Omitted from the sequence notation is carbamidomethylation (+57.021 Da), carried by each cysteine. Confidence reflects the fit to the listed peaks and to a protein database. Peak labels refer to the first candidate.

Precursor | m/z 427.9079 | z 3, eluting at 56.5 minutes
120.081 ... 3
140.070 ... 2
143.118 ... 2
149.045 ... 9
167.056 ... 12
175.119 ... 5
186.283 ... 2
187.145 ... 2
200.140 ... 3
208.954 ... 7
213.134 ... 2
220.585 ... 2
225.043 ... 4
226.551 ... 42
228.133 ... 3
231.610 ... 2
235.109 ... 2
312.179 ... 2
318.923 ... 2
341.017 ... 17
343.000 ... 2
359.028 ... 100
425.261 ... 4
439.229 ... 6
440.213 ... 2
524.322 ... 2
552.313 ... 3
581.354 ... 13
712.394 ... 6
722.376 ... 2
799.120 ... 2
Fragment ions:
175.119 → y1
312.179 → y2
425.261 → y3
213.134 → y3^2
581.354 → y5
712.394 → y6
439.229 → b4-H2O
440.213 → b4-NH3
552.313 → b5-H2O
First choice: QTLNIMGVIHR [0.99]
PTMs: none
Theoretical neutral mass: 1280.7023 Da
Share of listed intensity explained: 16%
Backbone bonds with an ion: 5 of 10
Residues whose order the peaks leave open: Q1-I5, G7-V8

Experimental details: The sample material stems from Fomitopsis pinicola. Proteins were digested with trypsin. What were the spectra measured on? Orbitrap Exploris 480.